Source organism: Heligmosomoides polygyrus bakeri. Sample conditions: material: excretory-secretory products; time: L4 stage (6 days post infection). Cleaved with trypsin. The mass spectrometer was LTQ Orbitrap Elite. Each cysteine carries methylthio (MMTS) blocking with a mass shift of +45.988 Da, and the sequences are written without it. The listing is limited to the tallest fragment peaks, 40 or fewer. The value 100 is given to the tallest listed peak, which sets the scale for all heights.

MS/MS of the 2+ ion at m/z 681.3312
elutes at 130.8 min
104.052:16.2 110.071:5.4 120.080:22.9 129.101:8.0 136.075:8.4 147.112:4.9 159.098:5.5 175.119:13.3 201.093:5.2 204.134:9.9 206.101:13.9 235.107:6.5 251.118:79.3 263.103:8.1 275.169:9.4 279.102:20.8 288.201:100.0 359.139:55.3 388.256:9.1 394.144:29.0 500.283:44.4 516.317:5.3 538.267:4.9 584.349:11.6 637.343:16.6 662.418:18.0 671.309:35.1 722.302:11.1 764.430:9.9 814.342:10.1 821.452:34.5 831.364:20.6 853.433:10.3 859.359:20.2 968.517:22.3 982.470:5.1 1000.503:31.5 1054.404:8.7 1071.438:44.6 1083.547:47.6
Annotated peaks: 147.112 y(1) +K, 204.134 y(2) +G, 275.169 y(3) +A, 388.256 y(4) +L, 516.317 y(5) +Q, 764.430 y(7) +TF, 821.452 y(8) +G, 968.517 y(9) +F, 1083.547 y(10) +D, 394.144 b(3) +MFD, 129.101 y(1)-H2O, 251.118 a(2), 104.052 immonium M, 120.080 immonium F
Sequence: MFDFGTFQLAGK - confident, 99%
Modified residues: none; Calculated mass: 1360.6486 Da; Error: -0.5 ppm; Measured neutral mass: 1360.648 Da